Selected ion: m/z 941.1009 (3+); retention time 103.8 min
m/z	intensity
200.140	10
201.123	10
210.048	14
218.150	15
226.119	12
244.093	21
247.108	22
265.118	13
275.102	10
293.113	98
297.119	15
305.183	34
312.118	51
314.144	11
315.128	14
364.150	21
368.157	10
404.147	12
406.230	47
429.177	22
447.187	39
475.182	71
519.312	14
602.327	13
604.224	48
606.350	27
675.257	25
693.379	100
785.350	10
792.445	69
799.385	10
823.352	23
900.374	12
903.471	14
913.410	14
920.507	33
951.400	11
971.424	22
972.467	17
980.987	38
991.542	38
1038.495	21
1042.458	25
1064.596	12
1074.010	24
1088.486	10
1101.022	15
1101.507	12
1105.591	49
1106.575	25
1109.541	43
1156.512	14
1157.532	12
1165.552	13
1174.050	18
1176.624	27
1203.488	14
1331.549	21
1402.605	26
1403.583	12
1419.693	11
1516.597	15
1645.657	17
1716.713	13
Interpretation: [-17.0265]-QAEYEAADARDQANEANAQVSSLTSAK [firm]
Modifications: cyclisation to pyroglutamate on the N-terminus; Molecular formula: C115H181N35O48; Share of listed intensity explained: 79%; Bond coverage: 20 of 26; Protein match: Myosin-4 (unc-54, P02566); Residues: 1710-1736; Organism: Caenorhabditis elegans; Measured neutral mass: 2820.281 Da; Residues the ladder does not order: Q1-E3, A9-D11, N14-E15, A26-K27
Peak identities: [(200.14, "y2-H2O"), (201.12, "y2-NH3"), (218.15, "y2"), (244.09, "internal DQ"), (265.12, "internal EY-CO"), (275.10, "internal EY-H2O"), (293.11, "internal EY"), (305.18, "y3"), (312.12, "b3"), (314.14, "internal QAN"), (315.13, "internal DQA"), (364.15, "internal AEY"), (406.23, "y4"), (447.19, "a4"), (475.18, "b4"), (519.31, "y5"), (604.22, "b5"), (606.35, "y6"), (675.26, "b6"), (693.38, "y7"), (792.45, "y8"), (823.35, "b15++"), (903.47, "y9-NH3"), (920.51, "y9"), (951.40, "b18++"), (972.47, "y19-NH3++"), (980.99, "y19++"), (991.54, "y10"), (1038.50, "y20++"), (1074.01, "y21++"), (1101.02, "y22-NH3++"), (1105.59, "y11"), (1109.54, "y22++"), (1165.55, "y23-NH3++"), (1174.05, "y23++"), (1176.62, "y12"), (1203.49, "b11"), (1331.55, "b12"), (1402.61, "b13"), (1419.69, "y14"), (1645.66, "b15"), (1716.71, "b16")]

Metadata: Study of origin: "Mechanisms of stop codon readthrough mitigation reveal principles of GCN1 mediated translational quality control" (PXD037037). Species listed for the study: Caenorhabditis elegans and Homo sapiens. Proteins were cut into peptides with trypsin. Data were collected with HCD fragmentation on Q Exactive HF.